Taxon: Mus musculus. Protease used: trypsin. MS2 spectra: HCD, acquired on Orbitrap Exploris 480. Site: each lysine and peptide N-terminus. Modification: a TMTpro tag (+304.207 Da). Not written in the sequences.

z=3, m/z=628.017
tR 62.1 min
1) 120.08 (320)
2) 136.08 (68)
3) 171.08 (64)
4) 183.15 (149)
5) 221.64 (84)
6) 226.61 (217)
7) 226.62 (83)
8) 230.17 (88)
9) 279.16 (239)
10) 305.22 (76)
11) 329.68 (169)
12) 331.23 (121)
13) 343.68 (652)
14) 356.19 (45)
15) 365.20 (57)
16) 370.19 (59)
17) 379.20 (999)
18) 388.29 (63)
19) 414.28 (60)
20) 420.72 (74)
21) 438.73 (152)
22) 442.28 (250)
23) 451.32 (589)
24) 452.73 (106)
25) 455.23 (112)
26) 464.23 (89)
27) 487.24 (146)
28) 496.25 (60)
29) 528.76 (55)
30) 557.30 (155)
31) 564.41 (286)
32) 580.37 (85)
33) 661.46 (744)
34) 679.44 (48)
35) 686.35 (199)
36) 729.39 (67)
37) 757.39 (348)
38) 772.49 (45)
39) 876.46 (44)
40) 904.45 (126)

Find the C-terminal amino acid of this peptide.
K, lysine.

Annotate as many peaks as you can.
[(451.32, "y1"), (564.41, "y2"), (661.46, "y3"), (331.23, "y3 2+"), (442.28, "b1"), (221.64, "b1 2+"), (557.30, "b2"), (279.16, "b2 2+"), (686.35, "b3"), (343.68, "b3 2+"), (757.39, "b4"), (379.20, "b4 2+"), (904.45, "b5"), (452.73, "b5 2+"), (496.25, "b6 2+"), (772.49, "y4-H2O"), (370.19, "b4-H2O 2+"), (487.24, "b6-H2O 2+"), (414.28, "a1"), (729.39, "a4"), (876.46, "a5"), (120.08, "immonium F"), (305.22, "cleaved tag")]

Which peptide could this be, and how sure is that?
HDEAFSTEPLK
Confidence in the match: almost certain